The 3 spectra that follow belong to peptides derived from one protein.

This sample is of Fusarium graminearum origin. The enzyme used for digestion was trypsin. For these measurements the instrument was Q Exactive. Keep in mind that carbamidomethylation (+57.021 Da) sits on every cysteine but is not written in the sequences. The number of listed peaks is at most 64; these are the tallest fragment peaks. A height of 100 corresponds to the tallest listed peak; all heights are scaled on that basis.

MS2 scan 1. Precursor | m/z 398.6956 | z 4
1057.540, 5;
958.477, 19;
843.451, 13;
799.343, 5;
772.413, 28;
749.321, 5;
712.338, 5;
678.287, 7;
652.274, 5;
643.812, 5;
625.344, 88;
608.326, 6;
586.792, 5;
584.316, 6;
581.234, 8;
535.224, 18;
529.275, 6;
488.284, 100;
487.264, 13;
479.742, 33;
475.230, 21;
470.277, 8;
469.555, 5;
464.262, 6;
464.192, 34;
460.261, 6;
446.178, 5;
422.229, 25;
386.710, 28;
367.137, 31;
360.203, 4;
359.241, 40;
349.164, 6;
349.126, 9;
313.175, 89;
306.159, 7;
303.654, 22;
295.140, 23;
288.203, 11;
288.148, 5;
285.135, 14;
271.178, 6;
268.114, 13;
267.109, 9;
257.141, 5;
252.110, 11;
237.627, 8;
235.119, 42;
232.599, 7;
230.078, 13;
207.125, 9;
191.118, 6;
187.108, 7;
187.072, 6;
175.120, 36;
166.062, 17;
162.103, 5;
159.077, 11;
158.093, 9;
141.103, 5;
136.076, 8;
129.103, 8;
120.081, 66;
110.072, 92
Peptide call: APHNDVDAFHEALR
Estimated probability: 99%
Other candidates: none
Interpreted peaks: 175.120: y1, 288.203: y2, 359.241: y3, 488.284: y4, 625.344: y5, 313.175: y5^2+, 772.413: y6, 386.710: y6^2+, 843.451: y7, 422.229: y7^2+, 958.477: y8, 479.742: y8^2+, 1057.540: y9, 529.275: y9^2+, 586.792: y10^2+, 643.812: y11^2+, 712.338: y12^2+, 475.230: y12^3+, 306.159: b3, 535.224: b5, 268.114: b5^2+, 749.321: b7, 158.093: y1-NH3, 271.178: y2-NH3, 470.277: y4-H2O, 288.148: b3-H2O, 141.103: a2, 159.077: int(DA-CO), 187.072: int(DA), 207.125: int(PH-CO), 230.078: int(ND), 235.119: int(PH), 252.110: int(HN), 257.141: int(FH-CO), 267.109: int(HE), 285.135: int(FH), 349.164: int(PHN), 367.137: int(HND), 464.192: int(PHND), 678.287: int(PHNDVD), 110.072: immonium H, 120.081: immonium F

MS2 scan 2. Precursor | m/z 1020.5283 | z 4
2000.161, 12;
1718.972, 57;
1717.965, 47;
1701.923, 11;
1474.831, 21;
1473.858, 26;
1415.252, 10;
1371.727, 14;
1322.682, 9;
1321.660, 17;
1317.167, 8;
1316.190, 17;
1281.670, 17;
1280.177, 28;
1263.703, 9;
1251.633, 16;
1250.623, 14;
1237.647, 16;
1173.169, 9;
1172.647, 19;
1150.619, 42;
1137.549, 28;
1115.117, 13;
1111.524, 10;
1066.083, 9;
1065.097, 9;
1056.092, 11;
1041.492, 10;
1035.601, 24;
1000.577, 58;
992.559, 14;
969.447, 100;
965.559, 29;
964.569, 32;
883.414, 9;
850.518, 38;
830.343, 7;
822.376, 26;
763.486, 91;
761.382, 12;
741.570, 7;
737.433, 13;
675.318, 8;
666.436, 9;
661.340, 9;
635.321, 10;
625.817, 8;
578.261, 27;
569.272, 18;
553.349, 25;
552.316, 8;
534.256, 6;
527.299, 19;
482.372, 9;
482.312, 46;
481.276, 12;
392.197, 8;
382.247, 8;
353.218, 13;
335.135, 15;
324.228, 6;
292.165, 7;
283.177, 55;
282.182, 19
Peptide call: GNYKDPFFPAIAQASEDVEPGKPFPLLDANSPLAPIPR
Estimated probability: 99%
Other candidates: none
Interpreted peaks: 482.312: y4, 553.349: y5, 666.436: y6, 763.486: y7, 382.247: y7^2+, 850.518: y8, 964.569: y9, 1035.601: y10, 1150.619: y11, 1263.703: y12, 1473.858: y14, 737.433: y14^2+, 1717.965: y16, 2000.161: y19, 1000.577: y19^2+, 1065.097: y20^2+, 1280.177: y24^2+, 1415.252: y27^2+, 335.135: b3, 578.261: b5, 675.318: b6, 822.376: b7, 969.447: b8, 1137.549: b10, 569.272: b10^2+, 1250.623: b11, 625.817: b11^2+, 1321.660: b12, 661.340: b12^2+, 1056.092: y20-H2O^2+, 282.182: int(PAI), 283.177: int(PGK), 292.165: int(YK), 324.228: int(PLL), 353.218: int(PAIA), 392.197: int(PFF), 481.276: int(PAIAQ), 527.299: int(PGKPF), 552.316: int(PAIAQA), 1251.633: b11 isotope, 1718.972: y16 isotope

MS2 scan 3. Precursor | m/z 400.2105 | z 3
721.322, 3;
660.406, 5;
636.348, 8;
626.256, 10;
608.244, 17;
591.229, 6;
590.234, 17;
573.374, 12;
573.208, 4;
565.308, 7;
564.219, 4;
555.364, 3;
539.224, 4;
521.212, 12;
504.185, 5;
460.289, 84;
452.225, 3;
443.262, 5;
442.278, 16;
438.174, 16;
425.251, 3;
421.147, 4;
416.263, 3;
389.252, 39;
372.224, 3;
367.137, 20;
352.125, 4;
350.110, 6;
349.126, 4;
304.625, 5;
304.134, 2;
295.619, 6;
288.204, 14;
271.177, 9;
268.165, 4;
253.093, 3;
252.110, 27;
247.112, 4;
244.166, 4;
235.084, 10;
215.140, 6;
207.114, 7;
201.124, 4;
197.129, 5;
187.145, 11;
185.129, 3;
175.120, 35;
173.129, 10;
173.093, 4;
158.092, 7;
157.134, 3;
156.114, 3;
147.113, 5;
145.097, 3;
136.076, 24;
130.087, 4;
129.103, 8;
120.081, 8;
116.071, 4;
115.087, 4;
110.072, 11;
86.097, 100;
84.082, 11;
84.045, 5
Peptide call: NHDATSLATLR
Estimated probability: 99%
Other candidates: none
Interpreted peaks: 175.120: y1, 288.204: y2, 389.252: y3, 460.289: y4, 573.374: y5, 660.406: y6, 252.110: b2, 367.137: b3, 438.174: b4, 539.224: b5, 626.256: b6, 158.092: y1-NH3, 271.177: y2-NH3, 372.224: y3-NH3, 442.278: y4-H2O, 443.262: y4-NH3, 555.364: y5-H2O, 235.084: b2-NH3, 349.126: b3-H2O, 350.110: b3-NH3, 421.147: b4-NH3, 521.212: b5-H2O, 608.244: b6-H2O, 304.625: b6-H2O^2+, 721.322: b7-H2O, 145.097: int(AT-CO), 157.134: int(LA-CO), 173.093: int(AT), 173.129: int(SL-CO), 185.129: int(LA), 187.145: int(TL-CO), 197.129: int(TL-H2O), 201.124: int(SL), 215.140: int(TL), 253.093: int(HD), 86.097: immonium L/I, 110.072: immonium H

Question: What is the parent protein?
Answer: Deacetylase sirtuin-type domain-containing protein (FUG_LOCUS89511, A0A2H3GPG7, Gibberella zeae).

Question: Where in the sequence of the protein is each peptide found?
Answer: APHNDVDAFHEALR (32-45), NHDATSLATLR (76-86), GNYKDPFFPAIAQASEDVEPGKPFPLLDANSPLAPIPR (172-209).

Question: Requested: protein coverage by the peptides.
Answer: covered=63; length=327 residues; coverage=19%